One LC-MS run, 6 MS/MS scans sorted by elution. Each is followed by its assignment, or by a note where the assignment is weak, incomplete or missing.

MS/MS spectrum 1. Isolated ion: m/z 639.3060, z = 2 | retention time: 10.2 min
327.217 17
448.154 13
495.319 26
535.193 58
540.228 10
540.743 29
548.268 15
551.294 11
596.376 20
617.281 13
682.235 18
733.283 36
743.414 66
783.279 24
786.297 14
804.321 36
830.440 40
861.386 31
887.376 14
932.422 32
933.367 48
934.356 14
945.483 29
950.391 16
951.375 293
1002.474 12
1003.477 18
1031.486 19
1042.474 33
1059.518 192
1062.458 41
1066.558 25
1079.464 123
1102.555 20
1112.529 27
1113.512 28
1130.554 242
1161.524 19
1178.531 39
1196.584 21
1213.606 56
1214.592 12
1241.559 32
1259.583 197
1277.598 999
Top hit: VVKPATM(ox)SN(deam)NAE
Probability: 70%
Other possibilities: VVKPATM(ox)SNN(deam)AE - 25%
The site of the modification is ambiguous.
Peak assignments (top candidate): y5 (535.193); y10^2 (540.228); b6 (596.376); y6 (682.235); b7 (743.414); y7 (783.279); b8 (830.440); y9-64 (887.376); y9-18 (933.367); y9-17 (934.356); b9 (945.483); y9 (951.375); b10-17 (1042.474); b10 (1059.518); y10-17 (1062.458); b11-64 (1066.558); y10 (1079.464); a11 (1102.555); b11-18 (1112.529); b11-17 (1113.512); b11 (1130.554); y11-17 (1161.524); y11 (1178.531); prec (1277.598)

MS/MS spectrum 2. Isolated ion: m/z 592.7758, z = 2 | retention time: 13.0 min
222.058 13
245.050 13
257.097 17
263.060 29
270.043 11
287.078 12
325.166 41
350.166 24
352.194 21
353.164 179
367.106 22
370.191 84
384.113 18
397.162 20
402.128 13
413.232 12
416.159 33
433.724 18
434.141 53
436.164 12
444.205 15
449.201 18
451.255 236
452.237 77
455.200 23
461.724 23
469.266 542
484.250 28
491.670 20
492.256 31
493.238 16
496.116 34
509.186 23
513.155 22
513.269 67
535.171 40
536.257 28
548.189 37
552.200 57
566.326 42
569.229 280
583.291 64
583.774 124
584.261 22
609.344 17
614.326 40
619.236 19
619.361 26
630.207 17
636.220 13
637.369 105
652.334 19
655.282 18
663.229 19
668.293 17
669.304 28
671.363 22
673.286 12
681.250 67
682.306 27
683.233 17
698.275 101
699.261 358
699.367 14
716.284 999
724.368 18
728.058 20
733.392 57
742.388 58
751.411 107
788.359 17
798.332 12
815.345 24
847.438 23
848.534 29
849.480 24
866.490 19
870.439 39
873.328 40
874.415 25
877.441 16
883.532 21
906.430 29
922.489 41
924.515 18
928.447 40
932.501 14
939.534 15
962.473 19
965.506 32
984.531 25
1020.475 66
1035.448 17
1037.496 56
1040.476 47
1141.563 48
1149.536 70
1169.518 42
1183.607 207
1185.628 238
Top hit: QQIVPANNGDE
Probability: 99%
Peak assignments: b3-18 (352.194); y5 (548.189); b5 (566.326); int. PANNGD (569.229); prec-18^2 (583.774); prec-17^2 (584.261); y6 (619.236); b6-18 (619.361); b6 (637.369); y7-18 (698.275); y7-17 (699.261); y7 (716.284); b7-18 (733.392); b7 (751.411); y8-17 (798.332); y8 (815.345); b8-18 (847.438); b9 (922.489); y9 (928.447); b10-17 (1020.475); b10 (1037.496)

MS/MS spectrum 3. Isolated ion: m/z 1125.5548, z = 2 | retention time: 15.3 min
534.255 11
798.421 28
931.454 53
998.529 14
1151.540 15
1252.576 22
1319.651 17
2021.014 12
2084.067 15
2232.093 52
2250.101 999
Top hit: TQVNQNITVTGYPGDKPVATM(ox)
Probability: 85%
Peak assignments: y5 (534.255); b7 (798.421); y9 (931.454); b9 (998.529); y11 (1151.540); y12 (1252.576); b12 (1319.651); y19 (2021.014); prec (2250.101)

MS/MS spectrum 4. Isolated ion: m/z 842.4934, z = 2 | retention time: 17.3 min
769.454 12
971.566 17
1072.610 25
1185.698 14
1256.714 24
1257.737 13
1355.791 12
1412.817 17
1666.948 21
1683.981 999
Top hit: ASIGVALTGQDILARAK
Probability: 90%
Peak assignments: y7-17 (769.454); y9 (971.566); y10 (1072.610); y11 (1185.698); y12 (1256.714); y13 (1355.791); y14 (1412.817); prec (1683.981)

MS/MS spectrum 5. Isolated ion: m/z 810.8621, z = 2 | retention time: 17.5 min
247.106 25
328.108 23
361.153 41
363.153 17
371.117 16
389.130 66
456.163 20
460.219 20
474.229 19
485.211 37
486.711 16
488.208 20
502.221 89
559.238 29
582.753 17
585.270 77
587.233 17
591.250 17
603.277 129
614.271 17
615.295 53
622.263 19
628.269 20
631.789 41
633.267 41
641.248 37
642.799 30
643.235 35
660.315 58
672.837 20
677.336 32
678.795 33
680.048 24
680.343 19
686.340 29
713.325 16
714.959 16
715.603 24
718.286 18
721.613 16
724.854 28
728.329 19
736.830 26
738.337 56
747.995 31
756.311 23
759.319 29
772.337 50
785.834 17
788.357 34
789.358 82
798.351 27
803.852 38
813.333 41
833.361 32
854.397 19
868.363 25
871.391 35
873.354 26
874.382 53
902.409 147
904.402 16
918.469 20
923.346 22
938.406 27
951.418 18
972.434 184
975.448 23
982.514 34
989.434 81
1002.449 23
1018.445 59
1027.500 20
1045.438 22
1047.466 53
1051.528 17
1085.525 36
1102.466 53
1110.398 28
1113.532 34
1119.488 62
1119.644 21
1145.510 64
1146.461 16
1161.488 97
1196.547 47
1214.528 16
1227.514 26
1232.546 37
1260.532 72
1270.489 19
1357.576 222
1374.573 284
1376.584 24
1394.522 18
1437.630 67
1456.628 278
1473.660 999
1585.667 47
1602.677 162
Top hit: (+26)-M(ox)SQLTGQNSGDVNVE
Probability: 80%
Peak assignments: a3 (361.153); b4-17 (485.211); b5-18 (585.270); b5 (603.277); y6-18 (614.271); b6 (660.315); b7 (788.357); y8 (833.361); b8 (902.409); b9 (989.434); y10 (1018.445); y11-17 (1102.466); y11 (1119.488); b11 (1161.488); b12-64 (1196.547); a12 (1232.546); b12 (1260.532); b13-17 (1357.576); b13 (1374.573); b14-17 (1456.628); b14 (1473.660)

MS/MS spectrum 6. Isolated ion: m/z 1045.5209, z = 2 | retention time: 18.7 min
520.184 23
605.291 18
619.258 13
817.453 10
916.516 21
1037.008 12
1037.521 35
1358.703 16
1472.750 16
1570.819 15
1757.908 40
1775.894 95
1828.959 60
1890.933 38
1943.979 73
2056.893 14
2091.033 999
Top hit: TVDPKLYVADQQLVDAADE
Probability: 90%
Peak assignments: y5 (520.184); y6 (619.258); b7 (817.453); b8 (916.516); prec-17^2 (1037.008); b12 (1358.703); b14 (1570.819)

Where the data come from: The origin of the sample is Caenorhabditis elegans. The digestion used Glu-C.